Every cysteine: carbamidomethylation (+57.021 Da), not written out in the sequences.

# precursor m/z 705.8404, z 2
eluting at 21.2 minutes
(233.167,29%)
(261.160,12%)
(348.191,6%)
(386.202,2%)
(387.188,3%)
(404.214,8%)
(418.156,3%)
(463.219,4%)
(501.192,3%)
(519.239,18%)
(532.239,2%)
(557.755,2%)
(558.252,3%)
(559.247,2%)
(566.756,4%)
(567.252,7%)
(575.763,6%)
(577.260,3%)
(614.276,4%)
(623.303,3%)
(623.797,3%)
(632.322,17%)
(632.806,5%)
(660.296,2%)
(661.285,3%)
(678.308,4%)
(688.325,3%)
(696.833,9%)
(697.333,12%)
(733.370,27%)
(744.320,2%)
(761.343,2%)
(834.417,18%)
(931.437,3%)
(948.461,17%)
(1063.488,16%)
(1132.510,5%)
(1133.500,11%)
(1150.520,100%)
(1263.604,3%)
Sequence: FISDNTTLDQEK (confident, 99%)
PTMs: none
Chemical formula: C60H95N15O24
Theoretical neutral mass: 1409.6674 Da
Precursor error: -0.8 ppm
Backbone bonds with an ion: 9 of 11
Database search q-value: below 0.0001
Measured neutral mass: 1409.666 Da
Residues the ladder does not order: Q10-K12
Peak labels:
233.167 → a2
261.160 → b2
348.191 → b3
386.202 → y3-18
387.188 → y3-17
404.214 → y3
418.156 → int(SDNT)
463.219 → b4
519.239 → y4
559.247 → b5-18
566.756 → y10-18^2
567.252 → y10-17^2
575.763 → y10^2
577.260 → b5
623.303 → y11-18^2
623.797 → y11-17^2
632.322 → y5
660.296 → b6-18
661.285 → b6-17
678.308 → b6
696.833 → p-18^2
697.333 → p-17^2
733.370 → y6
761.343 → b7-18
834.417 → y7
931.437 → y8-17
948.461 → y8
1063.488 → y9
1132.510 → y10-18
1133.500 → y10-17
1150.520 → y10
1263.604 → y11

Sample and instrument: The material is from Flavobacterium sp. F52. The sample: material: whole cells; medium: minimal A medium with glucose. The peptides result from digestion with trypsin. Source instrument: Orbitrap Fusion.